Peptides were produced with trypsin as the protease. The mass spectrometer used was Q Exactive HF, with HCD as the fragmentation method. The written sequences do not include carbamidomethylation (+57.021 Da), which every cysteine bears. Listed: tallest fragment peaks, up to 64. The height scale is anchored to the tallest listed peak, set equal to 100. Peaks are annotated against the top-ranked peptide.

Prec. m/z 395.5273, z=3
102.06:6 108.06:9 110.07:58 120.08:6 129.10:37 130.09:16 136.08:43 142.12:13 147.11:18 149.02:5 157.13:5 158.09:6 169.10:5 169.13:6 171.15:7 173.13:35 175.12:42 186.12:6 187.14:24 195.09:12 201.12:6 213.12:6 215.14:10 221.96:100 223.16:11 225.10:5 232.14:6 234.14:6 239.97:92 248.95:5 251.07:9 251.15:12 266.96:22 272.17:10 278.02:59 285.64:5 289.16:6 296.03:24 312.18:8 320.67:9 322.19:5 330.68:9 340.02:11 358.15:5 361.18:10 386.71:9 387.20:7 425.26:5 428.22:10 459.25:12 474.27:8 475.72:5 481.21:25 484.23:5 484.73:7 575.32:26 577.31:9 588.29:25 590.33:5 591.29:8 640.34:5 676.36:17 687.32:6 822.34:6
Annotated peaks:
- imm. H, 110.07
- y1-H2O, 129.10
- y1-NH3, 130.09
- imm. Y, 136.08
- y1, 147.11
- a2, 223.16
- y2, 234.14
- b2, 251.15
- internal YGH, 358.15
- y4, 428.22
- b4, 481.21
- y5, 591.29
Possible sequences: {"HIN(+0.98)DLYGHSK": "85%"}
Calculated monoisotopic mass: 1183.5622 Da; Neutral mass: 1183.560 Da; Order taken from the database: H1-I2, N3-D4, G7-H8